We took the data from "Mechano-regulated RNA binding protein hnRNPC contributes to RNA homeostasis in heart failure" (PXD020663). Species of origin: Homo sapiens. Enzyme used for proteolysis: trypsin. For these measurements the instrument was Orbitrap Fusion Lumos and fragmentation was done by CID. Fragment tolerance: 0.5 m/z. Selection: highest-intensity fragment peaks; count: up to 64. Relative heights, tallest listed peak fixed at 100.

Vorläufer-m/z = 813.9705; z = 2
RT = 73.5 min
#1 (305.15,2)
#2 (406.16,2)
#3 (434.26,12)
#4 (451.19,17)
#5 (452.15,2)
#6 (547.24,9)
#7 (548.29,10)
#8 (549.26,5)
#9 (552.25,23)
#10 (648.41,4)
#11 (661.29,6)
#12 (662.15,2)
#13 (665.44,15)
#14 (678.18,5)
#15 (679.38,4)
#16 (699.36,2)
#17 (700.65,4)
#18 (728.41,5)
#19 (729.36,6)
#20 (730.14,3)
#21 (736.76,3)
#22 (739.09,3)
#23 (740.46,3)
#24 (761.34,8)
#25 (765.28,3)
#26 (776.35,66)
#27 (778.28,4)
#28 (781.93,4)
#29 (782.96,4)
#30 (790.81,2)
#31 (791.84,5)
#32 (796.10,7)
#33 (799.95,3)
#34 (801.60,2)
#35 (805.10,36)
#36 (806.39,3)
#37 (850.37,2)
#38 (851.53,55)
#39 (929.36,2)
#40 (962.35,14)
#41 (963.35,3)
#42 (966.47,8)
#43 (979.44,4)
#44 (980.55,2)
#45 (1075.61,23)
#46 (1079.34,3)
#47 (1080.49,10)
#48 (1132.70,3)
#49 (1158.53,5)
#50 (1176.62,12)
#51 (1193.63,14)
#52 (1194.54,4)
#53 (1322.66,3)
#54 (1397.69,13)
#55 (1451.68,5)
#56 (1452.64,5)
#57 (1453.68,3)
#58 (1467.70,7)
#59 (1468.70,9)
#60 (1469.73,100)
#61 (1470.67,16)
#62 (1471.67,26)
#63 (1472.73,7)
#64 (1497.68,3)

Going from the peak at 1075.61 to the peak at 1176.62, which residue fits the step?
The peaks are 101.01 apart, matching threonine (T) with residue mass 101.05.

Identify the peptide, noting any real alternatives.
(+304.21)-ELNDWLTK(+304.21) (prob. 99%)

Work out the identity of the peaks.
y1: 451.19
y2: 552.25
y3: 665.44
y4: 851.53
y5: 966.47
y6: 1080.49
y7: 1193.63
b1: 434.26
b2: 547.24
b3: 661.29
b4: 776.35
b5: 962.35
b6: 1075.61
b7: 1176.62
y3-NH3: 648.41
b7-H2O: 1158.53
a1: 406.16
precursor-H2O 2+: 805.10
y1 13C: 452.15
b3 13C: 662.15
b5 13C: 963.35
y7 13C: 1194.54

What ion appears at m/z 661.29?
It is b3 at m/z 661.29: the first 3 residues (ELN), charge 1+.

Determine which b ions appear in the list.
b1, b2, b3, b4, b5, b6 and b7.

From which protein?
Dystrophin (DMD, P11532), residues 459 to 466.